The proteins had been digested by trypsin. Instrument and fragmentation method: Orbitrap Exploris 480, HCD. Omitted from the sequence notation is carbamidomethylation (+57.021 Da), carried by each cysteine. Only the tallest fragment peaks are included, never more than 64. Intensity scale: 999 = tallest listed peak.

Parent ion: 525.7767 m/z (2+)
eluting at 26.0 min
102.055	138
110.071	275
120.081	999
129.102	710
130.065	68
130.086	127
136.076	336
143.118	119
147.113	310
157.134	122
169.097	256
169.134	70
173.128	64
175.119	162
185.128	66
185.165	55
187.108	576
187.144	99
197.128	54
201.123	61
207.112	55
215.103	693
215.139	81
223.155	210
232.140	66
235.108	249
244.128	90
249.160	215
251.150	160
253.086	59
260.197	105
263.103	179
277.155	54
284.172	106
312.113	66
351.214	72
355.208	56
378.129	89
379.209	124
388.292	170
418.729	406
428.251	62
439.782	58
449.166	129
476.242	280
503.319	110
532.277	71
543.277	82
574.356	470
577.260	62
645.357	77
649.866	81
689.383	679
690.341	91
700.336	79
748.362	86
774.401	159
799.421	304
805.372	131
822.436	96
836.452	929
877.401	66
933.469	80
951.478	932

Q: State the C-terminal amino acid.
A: The residue is lysine (K).

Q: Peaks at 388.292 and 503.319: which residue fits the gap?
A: For a gap of 115.027, the match is aspartate (D), with residue mass 115.027.

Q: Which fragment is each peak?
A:
ion	m/z
F immonium	120.08
y1-H2O	129.10
y1-NH3	130.09
y1	147.11
a2	187.11
b2	215.10
int(DF-CO)	235.11
int(DK)	244.13
y2	260.20
int(DF)	263.10
int(DFD)	378.13
y3	388.29
y7(2+)	418.73
int(ADKL)	428.25
int(DFDA)	449.17
y8(2+)	476.24
y4	503.32
y5	574.36
y6	689.38
y7	836.45
y8-H2O	933.47
y8	951.48

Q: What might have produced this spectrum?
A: VDFDADKLK
Estimated probability: 99%
Competing matches: -

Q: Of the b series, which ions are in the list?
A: b2.